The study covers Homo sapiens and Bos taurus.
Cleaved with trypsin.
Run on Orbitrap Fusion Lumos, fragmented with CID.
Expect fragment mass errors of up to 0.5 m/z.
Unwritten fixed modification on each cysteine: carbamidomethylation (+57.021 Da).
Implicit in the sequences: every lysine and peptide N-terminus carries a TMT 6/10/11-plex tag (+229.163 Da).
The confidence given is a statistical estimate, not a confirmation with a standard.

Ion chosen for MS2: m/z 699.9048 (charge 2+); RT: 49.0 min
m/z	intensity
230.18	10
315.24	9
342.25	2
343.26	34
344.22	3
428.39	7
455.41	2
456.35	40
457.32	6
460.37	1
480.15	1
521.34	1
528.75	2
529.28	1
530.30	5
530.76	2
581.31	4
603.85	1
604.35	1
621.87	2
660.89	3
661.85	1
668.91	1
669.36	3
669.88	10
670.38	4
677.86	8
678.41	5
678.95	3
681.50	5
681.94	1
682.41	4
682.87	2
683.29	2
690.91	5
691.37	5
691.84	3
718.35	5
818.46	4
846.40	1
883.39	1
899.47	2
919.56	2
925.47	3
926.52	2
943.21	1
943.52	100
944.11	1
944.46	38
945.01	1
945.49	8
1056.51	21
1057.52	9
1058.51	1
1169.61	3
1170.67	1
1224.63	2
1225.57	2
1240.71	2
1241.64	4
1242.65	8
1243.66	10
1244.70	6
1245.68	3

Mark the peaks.
y5 at 581.31; y6 at 718.35; y8 at 943.52; y9 at 1056.51; y9^2+ at 528.75; b1 at 343.26; b2 at 456.35; b4 at 681.50; b5 at 818.46; b6 at 919.56; y8-18 at 925.47; a1 at 315.24; a2 at 428.39; parent-18^2+ at 690.91; b2 isotope at 457.32; y9 isotope at 1057.52

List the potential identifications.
{"LIPQHTGTFR": "99%"}

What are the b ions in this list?
b1, b2, b4, b5 and b6.